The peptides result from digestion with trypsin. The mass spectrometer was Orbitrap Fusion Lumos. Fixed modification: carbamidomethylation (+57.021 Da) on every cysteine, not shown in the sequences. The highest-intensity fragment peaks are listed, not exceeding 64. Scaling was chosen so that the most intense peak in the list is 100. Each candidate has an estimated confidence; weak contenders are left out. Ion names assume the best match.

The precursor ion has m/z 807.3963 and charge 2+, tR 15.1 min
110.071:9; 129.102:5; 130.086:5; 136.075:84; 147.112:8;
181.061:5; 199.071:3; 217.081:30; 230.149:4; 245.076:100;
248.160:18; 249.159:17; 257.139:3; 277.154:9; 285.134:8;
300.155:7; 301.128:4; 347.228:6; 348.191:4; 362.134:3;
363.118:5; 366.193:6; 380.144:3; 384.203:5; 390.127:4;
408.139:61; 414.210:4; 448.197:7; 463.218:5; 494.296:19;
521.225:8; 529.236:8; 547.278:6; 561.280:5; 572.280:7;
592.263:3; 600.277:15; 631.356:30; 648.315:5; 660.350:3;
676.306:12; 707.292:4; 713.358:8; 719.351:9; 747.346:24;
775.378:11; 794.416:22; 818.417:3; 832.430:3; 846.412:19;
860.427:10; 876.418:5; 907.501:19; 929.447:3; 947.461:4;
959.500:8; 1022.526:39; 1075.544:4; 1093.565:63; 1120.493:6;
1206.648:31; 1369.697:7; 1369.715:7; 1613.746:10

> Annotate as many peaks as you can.
| m/z | ion |
|---|---|
| 110.071 | immonium H |
| 129.102 | y1-18 |
| 130.086 | y1-17 |
| 136.075 | immonium Y |
| 147.112 | y1 |
| 217.081 | a2 |
| 230.149 | y2-18 |
| 245.076 | b2 |
| 248.160 | y2 |
| 249.159 | int YL-28 |
| 257.139 | int HF-28 |
| 277.154 | int YL |
| 285.134 | int HF |
| 300.155 | int LAD |
| 301.128 | int YH |
| 347.228 | y3 |
| 348.191 | int YLA |
| 380.144 | a3 |
| 384.203 | int HFV |
| 390.127 | b3-18 |
| 408.139 | b3 |
| 414.210 | int LYH |
| 448.197 | int YHF |
| 463.218 | int YLAD |
| 494.296 | y4 |
| 521.225 | b4 |
| 529.236 | int DLYH |
| 561.280 | int LYHF |
| 592.263 | b5 |
| 631.356 | y5 |
| 707.292 | b6 |
| 794.416 | y6 |
| 907.501 | y7 |
| 1022.526 | y8 |
| 1093.565 | y9 |
| 1120.493 | b9 |
| 1206.648 | y10 |
| 1369.715 | y11 |

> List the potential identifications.
DEYLADLYHFVTK
Posterior probability: 99%